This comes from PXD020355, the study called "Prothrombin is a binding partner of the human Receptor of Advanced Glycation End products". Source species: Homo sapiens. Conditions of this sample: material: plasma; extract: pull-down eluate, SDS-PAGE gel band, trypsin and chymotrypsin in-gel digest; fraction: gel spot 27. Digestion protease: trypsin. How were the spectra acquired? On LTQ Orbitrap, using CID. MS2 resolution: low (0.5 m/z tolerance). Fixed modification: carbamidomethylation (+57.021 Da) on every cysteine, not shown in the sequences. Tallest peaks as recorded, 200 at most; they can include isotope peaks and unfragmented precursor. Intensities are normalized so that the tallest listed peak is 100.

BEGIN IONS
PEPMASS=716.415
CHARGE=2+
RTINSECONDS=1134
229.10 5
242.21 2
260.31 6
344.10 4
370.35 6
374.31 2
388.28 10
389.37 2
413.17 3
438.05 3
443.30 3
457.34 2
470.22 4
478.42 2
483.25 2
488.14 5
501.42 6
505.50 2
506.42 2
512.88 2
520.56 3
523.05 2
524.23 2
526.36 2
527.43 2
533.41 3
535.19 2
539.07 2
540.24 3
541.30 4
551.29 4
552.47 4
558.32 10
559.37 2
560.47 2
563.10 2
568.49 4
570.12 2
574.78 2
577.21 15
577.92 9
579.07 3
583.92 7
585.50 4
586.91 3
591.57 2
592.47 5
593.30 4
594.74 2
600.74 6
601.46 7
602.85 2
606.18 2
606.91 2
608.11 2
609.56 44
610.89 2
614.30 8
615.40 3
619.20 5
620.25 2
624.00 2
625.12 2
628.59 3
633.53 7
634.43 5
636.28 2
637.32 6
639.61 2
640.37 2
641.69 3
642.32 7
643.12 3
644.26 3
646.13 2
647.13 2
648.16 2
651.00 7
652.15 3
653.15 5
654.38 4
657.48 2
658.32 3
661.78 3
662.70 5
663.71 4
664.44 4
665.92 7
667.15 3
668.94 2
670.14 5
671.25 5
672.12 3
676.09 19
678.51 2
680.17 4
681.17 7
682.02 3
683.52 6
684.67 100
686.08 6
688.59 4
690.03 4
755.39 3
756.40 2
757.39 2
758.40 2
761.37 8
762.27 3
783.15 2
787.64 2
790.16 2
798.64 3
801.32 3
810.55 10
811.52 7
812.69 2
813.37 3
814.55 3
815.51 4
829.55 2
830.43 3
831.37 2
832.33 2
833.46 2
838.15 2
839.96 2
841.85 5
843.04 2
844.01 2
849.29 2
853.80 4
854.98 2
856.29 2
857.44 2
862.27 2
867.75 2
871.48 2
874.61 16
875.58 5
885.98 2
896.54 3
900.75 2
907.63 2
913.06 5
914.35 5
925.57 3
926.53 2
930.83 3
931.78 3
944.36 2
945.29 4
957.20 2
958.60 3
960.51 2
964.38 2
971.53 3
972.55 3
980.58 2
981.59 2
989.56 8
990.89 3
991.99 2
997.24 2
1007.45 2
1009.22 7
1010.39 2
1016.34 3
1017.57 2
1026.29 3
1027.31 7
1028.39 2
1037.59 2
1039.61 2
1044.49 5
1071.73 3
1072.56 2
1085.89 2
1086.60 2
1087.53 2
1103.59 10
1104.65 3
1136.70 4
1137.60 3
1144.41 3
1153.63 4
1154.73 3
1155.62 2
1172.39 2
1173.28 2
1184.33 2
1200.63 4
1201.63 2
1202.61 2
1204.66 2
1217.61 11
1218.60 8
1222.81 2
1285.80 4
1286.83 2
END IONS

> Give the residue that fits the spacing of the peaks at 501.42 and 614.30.
The step is 112.88; leucine or isoleucine (L/I) has residue mass 113.08 and matches it.

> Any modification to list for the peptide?
Modified: yes (oxidation on M7).

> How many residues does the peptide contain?
12 amino acid residues.

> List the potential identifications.
TLNNDIM[Oxidation]LIKLK (0.99)

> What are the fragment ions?
388.28	y(3)
389.37	y(3) isotope
501.42	y(4)
540.24	b(5)-H2O
558.32	b(5)
559.37	b(5) isotope
577.92	b(10)-H2O 2+
609.56	y(10) 2+
614.30	y(5)
615.40	y(5) isotope
761.37	y(6)
762.27	y(6) isotope
801.32	b(7)-NH3
874.61	y(7)
875.58	y(7) isotope
989.56	y(8)
1044.49	b(9)
1103.59	y(9)
1104.65	y(9) isotope
1217.61	y(10)
1218.60	y(10) isotope

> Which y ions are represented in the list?
y3, y4, y5, y6, y7, y8, y9 and y10.

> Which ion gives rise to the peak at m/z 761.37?
The ion y(6) accounts for m/z 761.37: the last 6 residues (MLIKLK), charge 1+.